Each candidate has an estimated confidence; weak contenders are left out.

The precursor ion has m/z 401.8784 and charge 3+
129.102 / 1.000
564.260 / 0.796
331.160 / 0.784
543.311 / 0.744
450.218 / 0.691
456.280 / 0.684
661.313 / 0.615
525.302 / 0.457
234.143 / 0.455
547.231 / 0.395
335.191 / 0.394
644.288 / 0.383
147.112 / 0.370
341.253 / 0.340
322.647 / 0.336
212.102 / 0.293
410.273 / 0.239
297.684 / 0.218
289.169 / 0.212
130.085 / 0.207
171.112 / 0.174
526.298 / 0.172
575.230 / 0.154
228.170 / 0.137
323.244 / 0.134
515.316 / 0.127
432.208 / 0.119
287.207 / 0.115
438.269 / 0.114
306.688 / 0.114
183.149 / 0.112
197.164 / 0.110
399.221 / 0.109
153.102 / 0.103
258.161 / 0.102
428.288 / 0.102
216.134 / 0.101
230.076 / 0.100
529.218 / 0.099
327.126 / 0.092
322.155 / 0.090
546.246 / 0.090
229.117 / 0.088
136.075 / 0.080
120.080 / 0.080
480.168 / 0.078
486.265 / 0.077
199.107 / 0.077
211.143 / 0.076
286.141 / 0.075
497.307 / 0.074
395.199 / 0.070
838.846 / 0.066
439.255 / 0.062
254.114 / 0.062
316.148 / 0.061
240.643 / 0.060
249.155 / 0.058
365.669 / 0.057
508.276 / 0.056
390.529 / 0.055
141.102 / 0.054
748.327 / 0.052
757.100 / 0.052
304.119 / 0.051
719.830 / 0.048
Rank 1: KVLDSPNDTSK (99%)
Molecular formula: C50H86N14O20
Cleavages seen: 9 of 10
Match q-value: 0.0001
Protein match: Ras GTPase-activating protein-binding protein gtbp-1 (gtbp-1, Q21351)
Location: 367-377
Taxon: Caenorhabditis elegans
Measured neutral mass: 1202.613 Da
Assigned peaks: y1-18 129.10; y1-17 130.09; y1 147.11; b2-17 211.14; int(PN) 212.10; y2-18 216.13; b2 228.17; int(LD) 229.12; int(ND) 230.08; y2 234.14; int(LDS) 316.15; y6-18^2 322.16; y6-17^2 322.65; b3-18 323.24; int(PND) 327.13; y6^2 331.16; y3 335.19; b3 341.25; y7-18^2 365.67; a4 428.29; y4-18 432.21; b4-18 438.27; b4-17 439.26; y4 450.22; b4 456.28; a5 515.32; b5-18 525.30; b5 543.31; y5-18 546.25; y5-17 547.23; y5 564.26; y6-17 644.29; y6 661.31

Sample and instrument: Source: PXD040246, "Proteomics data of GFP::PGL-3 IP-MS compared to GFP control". Source organism: Caenorhabditis elegans. Conditions of this sample: material: embryos; treatment: heat stress (26 °C); extract: GFP-Trap immunoprecipitation. The sample was digested using trypsin. Which instrument and fragmentation? Orbitrap Exploris 480 and HCD.